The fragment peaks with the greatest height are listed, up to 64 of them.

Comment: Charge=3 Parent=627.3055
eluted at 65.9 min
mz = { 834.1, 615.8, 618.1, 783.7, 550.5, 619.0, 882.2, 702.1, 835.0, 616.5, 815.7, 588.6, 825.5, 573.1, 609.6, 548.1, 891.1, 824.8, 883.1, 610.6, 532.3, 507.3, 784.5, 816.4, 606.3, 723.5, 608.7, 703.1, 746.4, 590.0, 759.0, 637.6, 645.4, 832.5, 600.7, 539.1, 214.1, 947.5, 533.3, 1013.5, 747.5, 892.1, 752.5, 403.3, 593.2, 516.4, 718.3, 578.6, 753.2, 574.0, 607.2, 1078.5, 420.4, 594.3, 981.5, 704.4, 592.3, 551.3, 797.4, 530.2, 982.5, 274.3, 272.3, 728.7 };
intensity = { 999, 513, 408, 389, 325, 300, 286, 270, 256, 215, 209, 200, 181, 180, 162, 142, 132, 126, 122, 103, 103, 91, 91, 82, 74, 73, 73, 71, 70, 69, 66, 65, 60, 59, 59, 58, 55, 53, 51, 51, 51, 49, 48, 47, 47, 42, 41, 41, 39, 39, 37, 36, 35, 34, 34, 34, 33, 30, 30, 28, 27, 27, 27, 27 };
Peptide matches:
1. VNTYEELRENELQDK [99%]
Mods: none | Theoretical neutral mass: 1878.8959 Da | Backbone bonds with an ion: 8 of 14 | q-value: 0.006
What each peak is:
  214.1 b2
  507.3 y8-H2O 2+
  516.4 y8 2+
  550.5 y13-H2O 3+
  573.1 y9 2+
  615.8 b10-H2O 2+
  637.6 y10 2+
  702.1 y11 2+
  718.3 b6-H2O
  746.4 y6
  783.7 y12 2+
  824.8 y13-H2O 2+
  834.1 y13 2+
  882.2 y14-H2O 2+
  891.1 y14 2+

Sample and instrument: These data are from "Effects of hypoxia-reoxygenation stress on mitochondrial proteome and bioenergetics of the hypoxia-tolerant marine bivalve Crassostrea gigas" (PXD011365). The sample originates from Magallana gigas. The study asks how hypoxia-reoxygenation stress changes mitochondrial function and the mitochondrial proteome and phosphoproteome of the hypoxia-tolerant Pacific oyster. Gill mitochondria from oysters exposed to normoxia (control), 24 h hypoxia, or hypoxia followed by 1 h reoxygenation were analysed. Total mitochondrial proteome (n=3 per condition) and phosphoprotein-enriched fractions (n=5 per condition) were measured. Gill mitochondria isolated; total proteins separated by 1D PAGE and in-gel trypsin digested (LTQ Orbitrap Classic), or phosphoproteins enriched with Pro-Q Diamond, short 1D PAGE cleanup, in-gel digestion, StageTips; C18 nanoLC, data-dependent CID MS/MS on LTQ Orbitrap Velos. Sample conditions: material: gill mitochondria; extract: phosphoprotein-enriched mitochondrial proteins. The proteins were cleaved with trypsin. Precursors were fragmented using CID. MS2 resolution: low (0.5 m/z tolerance).